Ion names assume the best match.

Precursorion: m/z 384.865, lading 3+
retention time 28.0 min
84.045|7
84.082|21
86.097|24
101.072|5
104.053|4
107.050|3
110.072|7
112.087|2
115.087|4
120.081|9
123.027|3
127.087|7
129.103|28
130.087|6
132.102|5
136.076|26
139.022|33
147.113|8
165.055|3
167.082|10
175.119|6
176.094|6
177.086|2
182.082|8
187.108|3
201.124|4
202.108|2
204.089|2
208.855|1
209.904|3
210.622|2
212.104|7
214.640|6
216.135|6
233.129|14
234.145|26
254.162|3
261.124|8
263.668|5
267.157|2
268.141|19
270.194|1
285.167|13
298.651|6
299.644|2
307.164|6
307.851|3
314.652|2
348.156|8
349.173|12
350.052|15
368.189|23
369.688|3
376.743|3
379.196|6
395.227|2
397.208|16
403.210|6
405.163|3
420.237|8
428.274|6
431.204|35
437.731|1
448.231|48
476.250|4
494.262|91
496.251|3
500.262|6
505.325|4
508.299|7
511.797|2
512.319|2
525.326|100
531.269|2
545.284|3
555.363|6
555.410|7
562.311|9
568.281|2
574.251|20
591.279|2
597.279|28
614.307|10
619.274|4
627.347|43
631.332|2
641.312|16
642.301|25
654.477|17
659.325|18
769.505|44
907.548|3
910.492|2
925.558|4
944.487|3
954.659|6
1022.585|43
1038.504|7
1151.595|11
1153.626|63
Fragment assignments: 147.11 y1 +K; 234.15 y2 +S; 397.21 y3 +Y; 494.26 y4 +P; 285.17 b2 +QR; 448.23 b3 +Y; 545.28 b4 +P; 659.33 b5 +N; 129.10 y1-18; 130.09 y1-17; 216.14 y2-18; 379.20 y3-18; 476.25 y4-18; 591.28 y5-17; 267.16 b2-18; 268.14 b2-17; 431.20 b3-17; 641.31 b5-18; 642.30 b5-17; 369.69 b6-18^2; 101.07 a1; 420.24 a3; 631.33 a5; 348.16 int PYS; 531.27 int RYPN; 84.05 immonium Q-17; 84.08 immonium K-17; 112.09 immonium R-17; 136.08 immonium Y
Top hit: QRYPNPYSK
Confidence in the match: almost certain
Lower-ranked matches: none in contention
Elemental formula: C52H77N15O15
Monoisotopic mass: 1151.5724 Da
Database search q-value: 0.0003
Taxon: Homo sapiens
Measured neutral mass: 1151.573 Da
Stretches of unproven order: Q1-R2

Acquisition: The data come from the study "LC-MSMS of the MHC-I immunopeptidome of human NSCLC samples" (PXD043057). Species: Homo sapiens. The sample: material: lung tumor tissue; clinical group: non-small cell lung carcinoma; extract: MHC class I immunoprecipitation (W6/32), eluted peptides. Keep in mind that nobody digested this sample with a protease before measuring it. Measured on orbitrap.